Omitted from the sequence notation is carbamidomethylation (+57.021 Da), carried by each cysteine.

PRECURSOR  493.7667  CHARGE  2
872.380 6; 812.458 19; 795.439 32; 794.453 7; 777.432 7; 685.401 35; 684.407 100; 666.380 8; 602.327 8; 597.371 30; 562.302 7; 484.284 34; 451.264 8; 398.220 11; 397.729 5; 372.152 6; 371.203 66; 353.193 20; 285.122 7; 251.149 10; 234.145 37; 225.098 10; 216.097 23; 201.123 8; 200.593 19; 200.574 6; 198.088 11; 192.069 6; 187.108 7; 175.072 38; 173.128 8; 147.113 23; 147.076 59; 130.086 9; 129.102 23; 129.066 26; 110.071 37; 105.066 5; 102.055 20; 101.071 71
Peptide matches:
1. SSQSLLHSK [firm]
Modified residues: none
Molecular formula: C41H71N13O15
Theoretical neutral mass: 985.5193 Da
Mass error: -0.4 ppm
Intensity explained: 82%
Species: Homo sapiens
Precursor neutral mass: 985.519 Da
Stretches of unproven order: none
Assigned peaks: 147.11 [y1 +K] | 234.15 [y2 +S] | 371.20 [y3 +H] | 484.28 [y4 +L] | 597.37 [y5 +L] | 684.41 [y6 +S] | 812.46 [y7 +Q] | 175.07 [b2 +SS] | 129.10 [y1-H2O] | 130.09 [y1-NH3] | 353.19 [y3-H2O] | 794.45 [y7-H2O] | 795.44 [y7-NH3] | 397.73 [y7-H2O(2+)] | 398.22 [y7-NH3(2+)] | 285.12 [b3-H2O] | 372.15 [b4-H2O] | 147.08 [a2] | 173.13 [int SL-CO] | 198.09 [int SQ-H2O] | 201.12 [int SL] | 216.10 [int SQ] | 225.10 [int HS] | 251.15 [int LH] | 451.26 [int SLLH] | 101.07 [imm(Q)] | 110.07 [imm(H)]

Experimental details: Derived from Homo sapiens. Enzyme used for proteolysis: trypsin. Tandem mass spectra were obtained by HCD.